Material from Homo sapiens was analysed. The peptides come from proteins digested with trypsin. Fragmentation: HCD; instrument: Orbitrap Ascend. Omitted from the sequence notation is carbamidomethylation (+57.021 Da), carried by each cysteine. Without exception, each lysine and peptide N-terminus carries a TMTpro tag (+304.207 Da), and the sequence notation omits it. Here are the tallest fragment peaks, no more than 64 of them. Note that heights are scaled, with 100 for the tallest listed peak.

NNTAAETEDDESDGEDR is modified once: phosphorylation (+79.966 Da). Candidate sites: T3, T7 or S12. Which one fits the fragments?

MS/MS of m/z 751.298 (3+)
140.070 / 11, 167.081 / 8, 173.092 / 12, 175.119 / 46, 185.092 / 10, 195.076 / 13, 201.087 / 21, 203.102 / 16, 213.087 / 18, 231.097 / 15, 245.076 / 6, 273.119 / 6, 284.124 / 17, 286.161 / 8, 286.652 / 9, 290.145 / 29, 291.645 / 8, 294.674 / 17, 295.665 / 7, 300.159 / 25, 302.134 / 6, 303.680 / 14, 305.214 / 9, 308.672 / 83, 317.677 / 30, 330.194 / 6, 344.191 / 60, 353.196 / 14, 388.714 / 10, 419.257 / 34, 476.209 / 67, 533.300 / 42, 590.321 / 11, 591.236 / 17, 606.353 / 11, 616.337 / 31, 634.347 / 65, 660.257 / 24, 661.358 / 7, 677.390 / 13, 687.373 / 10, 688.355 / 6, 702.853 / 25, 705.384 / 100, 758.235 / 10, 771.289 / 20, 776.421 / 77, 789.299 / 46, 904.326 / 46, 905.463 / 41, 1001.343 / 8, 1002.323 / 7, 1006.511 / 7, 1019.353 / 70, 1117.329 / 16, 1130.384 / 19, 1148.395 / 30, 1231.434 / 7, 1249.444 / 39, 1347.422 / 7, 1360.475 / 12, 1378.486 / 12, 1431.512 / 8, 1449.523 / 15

The site turns out to be S12: NNTAAETEDDES(ph)DGEDR. S12 fits y6 at 758.235, b7 at 1006.511 and y9 at 1117.329; the alternative, T7, fails to. The site that agrees with b3 at 634.347, b4 at 705.384 and b5 at 776.421 is S12 and not T3.

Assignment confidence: firm
Interpreted peaks: int TA 173.092; y1 175.119; int AE 201.087; int ET-CO 203.102; int ET-H2O 213.087; int ET 231.097; int ED 245.076; y2-NH3 273.119; int AET-H2O 284.124; y2 290.145; int AET 302.134; whole tag 305.214; b1 419.257; y4 476.209; b2 533.300; y5 591.236; a3 606.353; b3-H2O 616.337; b3 634.347; y6-H3PO4 660.257; a4 677.390; b4-H2O 687.373; b4-NH3 688.355; b4 705.384; y6 758.235; b5 776.421; y7-H3PO4 789.299; y8-H3PO4 904.326; b6 905.463; b7 1006.511; y9-H3PO4 1019.353; y9 1117.329; y10-H3PO4 1148.395; y11-H3PO4 1249.444; y11 1347.422; y12-H3PO4 1378.486; y13-H3PO4 1449.523